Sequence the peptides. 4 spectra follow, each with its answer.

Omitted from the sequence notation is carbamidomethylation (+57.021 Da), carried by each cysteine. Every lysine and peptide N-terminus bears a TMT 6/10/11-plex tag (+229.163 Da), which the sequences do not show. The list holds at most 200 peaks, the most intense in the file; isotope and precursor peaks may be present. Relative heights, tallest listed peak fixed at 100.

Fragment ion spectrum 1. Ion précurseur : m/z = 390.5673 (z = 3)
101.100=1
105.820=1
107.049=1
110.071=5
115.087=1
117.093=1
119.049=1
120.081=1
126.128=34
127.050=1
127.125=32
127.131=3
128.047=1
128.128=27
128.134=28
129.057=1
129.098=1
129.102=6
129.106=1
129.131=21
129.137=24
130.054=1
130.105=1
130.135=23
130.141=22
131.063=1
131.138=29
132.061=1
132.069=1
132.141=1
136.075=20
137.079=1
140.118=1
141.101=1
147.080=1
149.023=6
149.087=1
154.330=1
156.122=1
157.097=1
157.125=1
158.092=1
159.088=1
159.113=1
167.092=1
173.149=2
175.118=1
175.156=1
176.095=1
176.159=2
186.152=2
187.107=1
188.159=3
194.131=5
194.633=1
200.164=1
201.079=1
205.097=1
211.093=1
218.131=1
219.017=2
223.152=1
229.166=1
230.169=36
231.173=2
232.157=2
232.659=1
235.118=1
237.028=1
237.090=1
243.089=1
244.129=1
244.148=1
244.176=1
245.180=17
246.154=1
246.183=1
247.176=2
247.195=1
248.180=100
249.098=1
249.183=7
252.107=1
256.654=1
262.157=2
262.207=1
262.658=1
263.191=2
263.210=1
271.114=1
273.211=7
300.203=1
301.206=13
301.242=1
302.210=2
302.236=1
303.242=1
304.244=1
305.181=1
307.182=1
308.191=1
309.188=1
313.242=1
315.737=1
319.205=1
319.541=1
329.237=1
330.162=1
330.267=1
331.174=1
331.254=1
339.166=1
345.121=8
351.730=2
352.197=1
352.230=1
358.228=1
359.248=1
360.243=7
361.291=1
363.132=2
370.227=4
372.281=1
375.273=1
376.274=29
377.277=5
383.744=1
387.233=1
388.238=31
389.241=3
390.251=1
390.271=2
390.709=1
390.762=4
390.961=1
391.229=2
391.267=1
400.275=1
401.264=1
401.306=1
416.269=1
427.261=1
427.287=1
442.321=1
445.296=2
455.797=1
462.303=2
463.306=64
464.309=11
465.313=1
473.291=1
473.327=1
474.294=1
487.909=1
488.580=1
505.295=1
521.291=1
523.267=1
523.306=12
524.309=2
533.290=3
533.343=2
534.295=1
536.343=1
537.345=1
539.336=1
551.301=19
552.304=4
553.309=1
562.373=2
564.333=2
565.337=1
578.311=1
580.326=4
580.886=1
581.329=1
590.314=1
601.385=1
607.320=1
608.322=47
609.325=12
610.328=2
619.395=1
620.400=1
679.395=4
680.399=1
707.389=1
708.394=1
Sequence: ASYGVSK
Probability correct: 99%
Elemental formula: C47[13C]8H90N10[15N]2O15
Monoisotopic mass: 1168.6858 Da
Error: -4.9 ppm
Protein match: Heterogeneous nuclear ribonucleoprotein U (Hnrnpu, Q8VEK3)
Protein positions: 301-307
Order taken from the database: none
Fragment ions:
126.128  tag reporter
127.125  tag reporter
127.131  tag reporter
128.128  tag reporter
128.134  tag reporter
129.102  internal GV-CO
129.131  tag reporter
129.137  tag reporter
130.135  tag reporter
130.141  tag reporter
131.138  tag reporter
132.141  tag reporter 13C
136.075  imm Y
137.079  imm Y 13C
157.097  internal GV
159.113  internal VS-CO
187.107  internal VS
223.152  y2-H2O++
230.169  cleaved tag
231.173  cleaved tag 13C
232.157  y2++
232.659  y2++ 13C
244.129  internal GVS
273.211  a1+
301.206  b1+
302.210  b1+ 13C
359.248  y1-NH3+
360.243  a2+
370.227  b2-H2O+
376.274  y1+
377.277  y1+ 13C
388.238  b2+
389.241  b2+ 13C
445.296  y2-H2O+
463.306  y2+
464.309  y2+ 13C
465.313  y2+ 13C2
523.306  a3+
524.309  a3+ 13C
533.290  b3-H2O+
534.295  b3-H2O+ 13C
551.301  b3+
552.304  b3+ 13C
553.309  b3+ 13C2
562.373  y3+
580.326  a4+
581.329  a4+ 13C
590.314  b4-H2O+
601.385  y4-H2O+
608.322  b4+
609.325  b4+ 13C
610.328  b4+ 13C2
619.395  y4+
620.400  y4+ 13C
679.395  a5+
680.399  a5+ 13C
707.389  b5+
708.394  b5+ 13C

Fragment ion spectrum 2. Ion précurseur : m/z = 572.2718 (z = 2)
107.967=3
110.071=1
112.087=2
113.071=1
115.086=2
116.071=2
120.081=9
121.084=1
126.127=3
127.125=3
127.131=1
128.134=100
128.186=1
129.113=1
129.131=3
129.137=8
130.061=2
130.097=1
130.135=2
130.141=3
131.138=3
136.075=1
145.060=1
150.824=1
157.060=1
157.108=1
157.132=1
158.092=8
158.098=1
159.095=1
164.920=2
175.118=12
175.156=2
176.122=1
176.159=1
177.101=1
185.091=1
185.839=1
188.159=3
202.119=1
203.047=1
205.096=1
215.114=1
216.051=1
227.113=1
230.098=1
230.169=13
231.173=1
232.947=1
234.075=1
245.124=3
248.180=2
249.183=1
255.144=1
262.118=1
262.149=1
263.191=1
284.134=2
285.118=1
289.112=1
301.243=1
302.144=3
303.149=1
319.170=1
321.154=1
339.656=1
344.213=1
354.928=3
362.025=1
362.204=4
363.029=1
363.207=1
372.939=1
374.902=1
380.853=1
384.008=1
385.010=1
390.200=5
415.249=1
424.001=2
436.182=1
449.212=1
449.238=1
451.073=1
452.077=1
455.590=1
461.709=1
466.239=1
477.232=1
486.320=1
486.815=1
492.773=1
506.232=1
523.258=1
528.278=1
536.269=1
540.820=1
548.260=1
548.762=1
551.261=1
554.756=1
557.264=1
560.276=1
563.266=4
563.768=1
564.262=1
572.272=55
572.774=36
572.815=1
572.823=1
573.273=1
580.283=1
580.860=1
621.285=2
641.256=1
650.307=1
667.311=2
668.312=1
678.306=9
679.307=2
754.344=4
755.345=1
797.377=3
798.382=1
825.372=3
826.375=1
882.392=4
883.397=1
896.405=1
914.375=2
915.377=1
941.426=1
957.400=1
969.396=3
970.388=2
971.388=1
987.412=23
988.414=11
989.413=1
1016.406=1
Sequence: CSSGGFGSR
Probability correct: 99%
Elemental formula: C43[13C]4H75N14[15N]O16S
Monoisotopic mass: 1142.5341 Da
Error: -4.5 ppm
Protein match: Keratin, type II cytoskeletal 4 (Krt4, P07744)
Protein positions: 42-50
Order taken from the database: none
Fragment ions:
112.087  imm R-NH3
120.081  imm F
121.084  imm F 13C
126.127  tag reporter
127.125  tag reporter
127.131  tag reporter
128.134  tag reporter
129.113  imm R
129.131  tag reporter
129.137  tag reporter
130.135  tag reporter
130.141  tag reporter
131.138  tag reporter
145.060  internal SG
157.108  y1-H2O+
158.092  y1-NH3+
159.095  y1-NH3+ 13C
175.118  y1+
176.122  y1+ 13C
177.101  internal GF-CO
205.096  internal GF
230.169  cleaved tag
231.173  cleaved tag 13C
245.124  y2-NH3+
262.118  internal GGF
262.149  y2+
289.112  internal SSGG
302.144  y3-NH3+
303.149  y3-NH3+ 13C
319.170  y3+
362.204  a1+
363.207  a1+ 13C
390.200  b1+
449.212  y4-NH3+
449.238  a2+
466.239  y4+
477.232  b2+
506.232  y5-NH3+
523.258  y5+
536.269  a3+
563.266  precursor-H2O++
563.768  precursor-H2O++ 13C
564.262  b3+
572.272  precursor++
572.774  precursor++ 13C
573.273  precursor++ 13C2
580.283  y6+
621.285  b4+
650.307  a5+
667.311  y7+
668.312  y7+ 13C
678.306  b5+
679.307  b5+ 13C
754.344  y8+
755.345  y8+ 13C
797.377  a6+
798.382  a6+ 13C
825.372  b6+
826.375  b6+ 13C
882.392  b7+
883.397  b7+ 13C

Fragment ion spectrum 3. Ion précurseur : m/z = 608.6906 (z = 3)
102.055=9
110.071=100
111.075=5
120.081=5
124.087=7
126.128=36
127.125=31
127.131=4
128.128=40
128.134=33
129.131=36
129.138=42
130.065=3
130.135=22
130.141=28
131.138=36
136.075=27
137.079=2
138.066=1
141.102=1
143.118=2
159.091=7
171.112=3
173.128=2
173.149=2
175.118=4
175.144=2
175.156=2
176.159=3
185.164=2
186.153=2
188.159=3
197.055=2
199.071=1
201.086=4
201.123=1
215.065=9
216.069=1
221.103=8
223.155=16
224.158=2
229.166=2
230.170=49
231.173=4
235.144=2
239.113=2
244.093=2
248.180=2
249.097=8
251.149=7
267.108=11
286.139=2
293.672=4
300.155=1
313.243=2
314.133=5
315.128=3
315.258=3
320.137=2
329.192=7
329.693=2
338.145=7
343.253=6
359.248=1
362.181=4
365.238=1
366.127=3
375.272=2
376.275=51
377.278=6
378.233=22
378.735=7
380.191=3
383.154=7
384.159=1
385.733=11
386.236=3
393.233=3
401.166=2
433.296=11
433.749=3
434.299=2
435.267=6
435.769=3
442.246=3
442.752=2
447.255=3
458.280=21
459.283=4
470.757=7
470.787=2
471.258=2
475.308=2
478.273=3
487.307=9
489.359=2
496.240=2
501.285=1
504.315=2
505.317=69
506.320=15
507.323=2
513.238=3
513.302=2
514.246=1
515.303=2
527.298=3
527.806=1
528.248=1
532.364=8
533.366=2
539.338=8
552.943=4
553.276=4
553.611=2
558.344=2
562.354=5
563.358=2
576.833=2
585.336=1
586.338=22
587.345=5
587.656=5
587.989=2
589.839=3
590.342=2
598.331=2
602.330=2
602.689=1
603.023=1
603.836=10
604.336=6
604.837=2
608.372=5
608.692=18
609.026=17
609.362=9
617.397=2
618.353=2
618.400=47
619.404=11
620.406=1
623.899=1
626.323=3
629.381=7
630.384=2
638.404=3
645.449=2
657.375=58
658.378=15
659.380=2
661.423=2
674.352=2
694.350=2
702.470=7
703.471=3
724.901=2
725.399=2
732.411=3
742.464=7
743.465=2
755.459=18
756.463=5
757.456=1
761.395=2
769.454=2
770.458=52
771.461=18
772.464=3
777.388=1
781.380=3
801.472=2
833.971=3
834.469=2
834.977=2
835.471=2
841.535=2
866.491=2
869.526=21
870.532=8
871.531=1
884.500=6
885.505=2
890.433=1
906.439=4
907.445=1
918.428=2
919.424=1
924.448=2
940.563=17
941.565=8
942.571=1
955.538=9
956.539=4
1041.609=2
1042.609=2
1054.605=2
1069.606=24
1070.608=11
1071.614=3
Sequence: LDQALVAEHIEK
Probability correct: 99%
Elemental formula: C76[13C]8H140N18[15N]2O24
Monoisotopic mass: 1823.0558 Da
Error: -3.2 ppm
Protein match: RAS guanyl-releasing protein 2 (Rasgrp2, Q9QUG9)
Protein positions: 418-429
Order taken from the database: none
Fragment ions:
102.055  imm E
110.071  imm H
111.075  imm H 13C
126.128  tag reporter
127.125  tag reporter
127.131  tag reporter
128.128  tag reporter
128.134  tag reporter
129.131  tag reporter
129.138  tag reporter
130.135  tag reporter
130.141  tag reporter
131.138  tag reporter
143.118  internal VA-CO
171.112  internal VA
201.086  internal AE
223.155  internal HI-CO
224.158  internal HI-CO 13C
230.170  cleaved tag
231.173  cleaved tag 13C
239.113  internal EH-CO
244.093  internal DQ
249.097  internal EH-H2O
251.149  internal HI
267.108  internal EH
300.155  internal VAE
315.128  internal DQA
315.258  a1+
320.137  internal AEH-H2O
338.145  internal AEH
343.253  b1+
359.248  y1-NH3+
362.181  internal EHI-H2O
376.275  y1+
377.278  y1+ 13C
378.233  y4++
378.735  y4++ 13C
380.191  internal EHI
433.749  y5-H2O++
458.280  b2+
459.283  b2+ 13C
478.273  y6++
487.307  y2-H2O+
505.317  y2+
506.320  y2+ 13C
507.323  y2+ 13C2
558.344  a3+
586.338  b3+
587.345  b3+ 13C
602.689  precursor-H2O+++
603.023  precursor-H2O+++ 13C
603.836  b9++
604.336  b9++ 13C
604.837  b9++ 13C2
608.692  precursor+++
609.026  precursor+++ 13C
609.362  precursor+++ 13C2
618.400  y3+
619.404  y3+ 13C
620.406  y3+ 13C2
629.381  a4+
630.384  a4+ 13C
657.375  b4+
658.378  b4+ 13C
659.380  b4+ 13C2
724.901  b11++
725.399  b11++ 13C
732.411  y11-H2O++
742.464  a5+
743.465  a5+ 13C
755.459  y4+
756.463  y4+ 13C
770.458  b5+
771.461  b5+ 13C
772.464  b5+ 13C2
841.535  a6+
866.491  y5-H2O+
869.526  b6+
870.532  b6+ 13C
871.531  b6+ 13C2
884.500  y5+
885.505  y5+ 13C
940.563  b7+
941.565  b7+ 13C
942.571  b7+ 13C2
955.538  y6+
956.539  y6+ 13C
1041.609  a8+
1042.609  a8+ 13C
1054.605  y7+
1069.606  b8+
1070.608  b8+ 13C
1071.614  b8+ 13C2

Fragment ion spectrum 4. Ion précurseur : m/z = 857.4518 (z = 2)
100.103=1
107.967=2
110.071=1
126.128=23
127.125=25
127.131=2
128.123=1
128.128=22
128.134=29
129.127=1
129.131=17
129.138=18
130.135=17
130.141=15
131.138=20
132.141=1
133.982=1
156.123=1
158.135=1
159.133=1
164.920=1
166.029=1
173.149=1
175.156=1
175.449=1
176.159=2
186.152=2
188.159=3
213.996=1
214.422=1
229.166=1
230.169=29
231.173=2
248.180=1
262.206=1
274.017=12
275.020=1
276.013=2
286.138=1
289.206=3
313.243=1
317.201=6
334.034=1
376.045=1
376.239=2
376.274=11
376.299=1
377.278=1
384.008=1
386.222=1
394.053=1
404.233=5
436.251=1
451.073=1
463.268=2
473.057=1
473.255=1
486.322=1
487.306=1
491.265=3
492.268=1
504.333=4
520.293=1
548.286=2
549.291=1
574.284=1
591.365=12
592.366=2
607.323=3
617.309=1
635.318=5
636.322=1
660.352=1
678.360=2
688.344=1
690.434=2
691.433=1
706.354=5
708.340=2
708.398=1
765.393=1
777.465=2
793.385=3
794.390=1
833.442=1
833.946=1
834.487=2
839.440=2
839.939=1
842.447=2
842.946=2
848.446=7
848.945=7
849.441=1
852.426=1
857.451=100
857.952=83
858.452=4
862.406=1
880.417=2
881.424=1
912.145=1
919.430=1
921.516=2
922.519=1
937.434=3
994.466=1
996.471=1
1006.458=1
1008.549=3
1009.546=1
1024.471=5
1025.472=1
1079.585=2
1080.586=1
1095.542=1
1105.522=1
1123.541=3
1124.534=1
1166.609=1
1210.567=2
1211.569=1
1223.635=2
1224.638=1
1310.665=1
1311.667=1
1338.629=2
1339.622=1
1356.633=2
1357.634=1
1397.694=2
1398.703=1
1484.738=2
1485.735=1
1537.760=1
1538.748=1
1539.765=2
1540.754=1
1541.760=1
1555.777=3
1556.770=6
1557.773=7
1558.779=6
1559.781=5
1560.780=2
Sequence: SSSGSASSGSVSQK
Probability correct: 99%
Elemental formula: C63[13C]8H122N18[15N]2O28
Monoisotopic mass: 1712.8947 Da
Error: -3.3 ppm
Protein match: Mediator of RNA polymerase II transcription subunit 1 (Med1, Q925J9)
Protein positions: 1247-1260
Order taken from the database: none
Fragment ions:
126.128  tag reporter
127.125  tag reporter
127.131  tag reporter
128.123  tag reporter
128.128  tag reporter
128.134  tag reporter
129.127  tag reporter
129.131  tag reporter
129.138  tag reporter
130.135  tag reporter
130.141  tag reporter
131.138  tag reporter
132.141  tag reporter 13C
230.169  cleaved tag
231.173  cleaved tag 13C
289.206  a1+
317.201  b1+
376.239  a2+
376.274  y1+
377.278  y1+ 13C
386.222  b2-H2O+
404.233  b2+
463.268  a3+
473.255  b3-H2O+
486.322  y2-H2O+
487.306  y2-NH3+
491.265  b3+
492.268  b3+ 13C
504.333  y2+
520.293  a4+
548.286  b4+
549.291  b4+ 13C
591.365  y3+
592.366  y3+ 13C
607.323  a5+
617.309  b5-H2O+
635.318  b5+
636.322  b5+ 13C
678.360  a6+
688.344  b6-H2O+
690.434  y4+
691.433  y4+ 13C
706.354  b6+
765.393  a7+
777.465  y5+
793.385  b7+
794.390  b7+ 13C
834.487  y6+
848.446  precursor-H2O++
848.945  precursor-H2O++ 13C
849.441  precursor-H2O++ 13C2
852.426  a8+
857.451  precursor++
857.952  precursor++ 13C
858.452  precursor++ 13C2
862.406  b8-H2O+
880.417  b8+
881.424  b8+ 13C
919.430  b9-H2O+
921.516  y7+
922.519  y7+ 13C
937.434  b9+
996.471  a10+
1006.458  b10-H2O+
1008.549  y8+
1009.546  y8+ 13C
1024.471  b10+
1025.472  b10+ 13C
1079.585  y9+
1080.586  y9+ 13C
1095.542  a11+
1105.522  b11-H2O+
1123.541  b11+
1166.609  y10+
1210.567  b12+
1211.569  b12+ 13C
1223.635  y11+
1224.638  y11+ 13C
1310.665  y12+
1311.667  y12+ 13C
1338.629  b13+
1339.622  b13+ 13C
1397.694  y13+
1398.703  y13+ 13C

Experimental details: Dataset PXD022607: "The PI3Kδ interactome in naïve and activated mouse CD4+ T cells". The biological source of the sample is Mus musculus. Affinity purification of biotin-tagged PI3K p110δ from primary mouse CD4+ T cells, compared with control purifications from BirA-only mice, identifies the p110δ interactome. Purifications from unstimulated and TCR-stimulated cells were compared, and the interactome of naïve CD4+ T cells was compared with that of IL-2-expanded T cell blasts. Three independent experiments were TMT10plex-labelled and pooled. Sample details: material: CD4+ T cell blasts; extract: streptavidin affinity purification; mixed: p110δ-AviTag vs control pull-down, unstimulated vs TCR-stimulated. Enzyme used for proteolysis: trypsin. Recorded with HCD fragmentation (instrument: Q Exactive Plus).